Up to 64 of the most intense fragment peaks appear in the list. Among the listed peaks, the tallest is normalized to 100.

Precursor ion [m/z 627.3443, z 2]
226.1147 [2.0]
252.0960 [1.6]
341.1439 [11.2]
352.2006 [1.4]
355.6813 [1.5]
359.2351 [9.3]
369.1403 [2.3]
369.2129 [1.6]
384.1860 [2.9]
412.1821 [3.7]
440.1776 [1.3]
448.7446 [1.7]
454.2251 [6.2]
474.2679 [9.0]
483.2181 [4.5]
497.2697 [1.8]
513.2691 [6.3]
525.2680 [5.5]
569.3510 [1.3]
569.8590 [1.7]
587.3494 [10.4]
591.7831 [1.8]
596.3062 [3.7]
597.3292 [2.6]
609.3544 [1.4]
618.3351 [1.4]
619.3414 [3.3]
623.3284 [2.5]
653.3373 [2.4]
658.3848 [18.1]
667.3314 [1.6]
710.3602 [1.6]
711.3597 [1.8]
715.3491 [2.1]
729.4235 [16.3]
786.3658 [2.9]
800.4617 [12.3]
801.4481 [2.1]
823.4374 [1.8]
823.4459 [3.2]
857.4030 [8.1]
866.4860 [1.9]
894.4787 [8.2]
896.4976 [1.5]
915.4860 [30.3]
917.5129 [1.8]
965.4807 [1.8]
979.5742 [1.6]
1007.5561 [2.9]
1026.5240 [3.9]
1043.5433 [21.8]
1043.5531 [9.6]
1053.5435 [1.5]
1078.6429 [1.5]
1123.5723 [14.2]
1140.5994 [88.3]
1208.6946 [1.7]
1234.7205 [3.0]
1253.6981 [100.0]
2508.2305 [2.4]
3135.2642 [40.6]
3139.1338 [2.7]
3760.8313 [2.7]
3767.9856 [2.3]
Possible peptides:
1. LPQDAAALDALR [99%]
Modified residues: none
Chemical formula: C54H92N16O18
Theoretical neutral mass: 1252.6776 Da
Precursor error: -2.8 ppm
Protein match: NADPH--hemoprotein reductase (CCNA_03159, A0A0H3CBK6)
Species: Caulobacter vibrioides
Residues whose order the peaks leave open: A10-R12
Annotation: [(359.2351, "y3"), (474.2679, "y4"), (587.3494, "y5"), (658.3848, "y6"), (729.4235, "y7"), (800.4617, "y8"), (915.4860, "y9"), (1043.5433, "y10"), (1140.5994, "y11"), (454.2251, "b4"), (525.2680, "b5"), (596.3062, "b6"), (667.3314, "b7"), (1026.5240, "y10-17"), (513.2691, "y10-18^2"), (1123.5723, "y11-17"), (497.2697, "a5"), (618.3351, "parent-18^2"), (341.1439, "PQD internal"), (412.1821, "PQDA internal"), (483.2181, "PQDAA internal")]

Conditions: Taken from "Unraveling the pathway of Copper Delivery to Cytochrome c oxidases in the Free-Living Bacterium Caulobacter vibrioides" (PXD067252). This one is from Caulobacter vibrioides NA1000. Enzyme used for proteolysis: trypsin. Measured on timsTOF Pro.